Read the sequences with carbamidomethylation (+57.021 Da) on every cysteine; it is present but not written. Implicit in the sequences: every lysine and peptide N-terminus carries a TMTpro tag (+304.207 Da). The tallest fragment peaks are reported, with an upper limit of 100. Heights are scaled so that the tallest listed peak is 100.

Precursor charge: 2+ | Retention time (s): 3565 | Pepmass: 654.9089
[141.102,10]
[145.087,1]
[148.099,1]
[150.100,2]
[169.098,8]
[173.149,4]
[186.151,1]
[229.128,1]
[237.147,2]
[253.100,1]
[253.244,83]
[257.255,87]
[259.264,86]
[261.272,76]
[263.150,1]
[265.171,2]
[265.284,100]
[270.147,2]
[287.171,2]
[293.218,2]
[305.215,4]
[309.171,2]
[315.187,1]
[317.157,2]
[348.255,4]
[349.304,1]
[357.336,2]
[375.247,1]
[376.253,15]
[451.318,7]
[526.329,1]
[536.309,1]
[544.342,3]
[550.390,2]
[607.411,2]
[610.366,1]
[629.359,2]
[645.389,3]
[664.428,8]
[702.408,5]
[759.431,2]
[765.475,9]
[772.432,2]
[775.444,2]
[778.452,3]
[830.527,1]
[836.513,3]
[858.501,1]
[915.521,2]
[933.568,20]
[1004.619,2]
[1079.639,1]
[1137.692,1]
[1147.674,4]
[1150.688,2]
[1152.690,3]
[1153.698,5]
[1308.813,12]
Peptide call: APATGGVK
Probability: 90%
Elemental formula: C46[13C]14H103N11[15N]4O16
Calculated mass: 1307.8058 Da
Precursor error: -2.0 ppm
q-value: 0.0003
Cleavage: one end was not made by the enzyme
Matched peaks:
- whole tag, 305.215
- a1, 348.255
- b1, 376.253
- y1, 451.318
- b3-H2O, 526.329
- b3, 544.342
- y2, 550.390
- y3, 607.411
- b4, 645.389
- y4, 664.428
- b5, 702.408
- b6, 759.431
- y5, 765.475
- y6, 836.513
- b7, 858.501
- y7, 933.568
- precursor, 1308.813

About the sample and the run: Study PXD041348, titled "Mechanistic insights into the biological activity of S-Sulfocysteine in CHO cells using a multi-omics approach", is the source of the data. Species: Cricetulus griseus. The sample: run type: fraction series; strain: CHO-K1 GS; material: cells; extract: tryptic peptides, high pH reversed-phase fraction; fraction: fraction 3. Digest: trypsin. MS used: timsTOF Pro.